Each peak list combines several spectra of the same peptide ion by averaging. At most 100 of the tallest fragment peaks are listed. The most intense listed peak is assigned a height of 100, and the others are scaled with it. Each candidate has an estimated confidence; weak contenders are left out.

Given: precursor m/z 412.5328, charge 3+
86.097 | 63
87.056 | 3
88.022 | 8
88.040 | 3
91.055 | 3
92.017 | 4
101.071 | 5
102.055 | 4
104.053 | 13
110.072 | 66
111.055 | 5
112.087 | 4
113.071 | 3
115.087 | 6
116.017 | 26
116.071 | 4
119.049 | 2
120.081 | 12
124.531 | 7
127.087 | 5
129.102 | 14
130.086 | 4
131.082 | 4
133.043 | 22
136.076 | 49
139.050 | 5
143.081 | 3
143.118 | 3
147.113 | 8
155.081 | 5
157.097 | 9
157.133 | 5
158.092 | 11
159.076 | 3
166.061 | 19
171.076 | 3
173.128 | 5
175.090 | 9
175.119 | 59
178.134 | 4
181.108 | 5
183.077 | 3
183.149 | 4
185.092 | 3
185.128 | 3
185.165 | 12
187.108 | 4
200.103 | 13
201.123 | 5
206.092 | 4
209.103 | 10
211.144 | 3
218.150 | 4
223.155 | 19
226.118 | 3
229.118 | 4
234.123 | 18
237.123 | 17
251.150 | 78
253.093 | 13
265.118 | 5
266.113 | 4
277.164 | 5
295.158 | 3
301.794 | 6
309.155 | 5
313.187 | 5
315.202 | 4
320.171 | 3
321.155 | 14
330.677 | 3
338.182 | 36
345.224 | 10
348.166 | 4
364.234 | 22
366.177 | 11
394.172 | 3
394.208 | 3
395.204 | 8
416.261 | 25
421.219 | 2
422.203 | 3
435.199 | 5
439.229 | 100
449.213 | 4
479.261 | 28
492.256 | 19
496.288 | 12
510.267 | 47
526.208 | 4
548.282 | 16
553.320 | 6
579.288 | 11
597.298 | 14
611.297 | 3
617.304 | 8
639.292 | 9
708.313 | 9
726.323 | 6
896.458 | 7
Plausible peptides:
1. LHIDC[Carbamidomethyl]SATYR (0.99)
Formula: C52H82N16O17S
Bonds covered: 8 of 9
Protein: Peptidase B (pepB, P37095)
Protein positions: 393-402
Organism: Escherichia coli
Order not fixed by the main ion series: L1-H2
Fragment assignments: 86.097 -> L/I immonium | 88.040 -> D immonium | 110.072 -> H immonium | 112.087 -> R-NH3 immonium | 131.082 -> internal SA-CO | 133.043 -> C(cam) immonium | 136.076 -> Y immonium | 158.092 -> y1-NH3 | 159.076 -> internal SA | 175.119 -> y1 | 201.123 -> internal ID-CO | 223.155 -> a2 | 229.118 -> internal ID | 237.123 -> internal TY-CO | 251.150 -> b2 | 265.118 -> internal TY | 320.171 -> y2-H2O | 321.155 -> y2-NH3 | 338.182 -> y2 | 364.234 -> b3 | 366.177 -> internal HID | 421.219 -> y3-H2O | 422.203 -> y3-NH3 | 439.229 -> y3 | 479.261 -> b4 | 492.256 -> y4-H2O | 510.267 -> y4 | 526.208 -> internal HIDC[Carbamidomethyl] | 579.288 -> y5-H2O | 597.298 -> y5 | 611.297 -> a5 | 639.292 -> b5 | 708.313 -> b6-H2O | 726.323 -> b6

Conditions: The sample is from Escherichia coli. How were the ions fragmented? By HCD.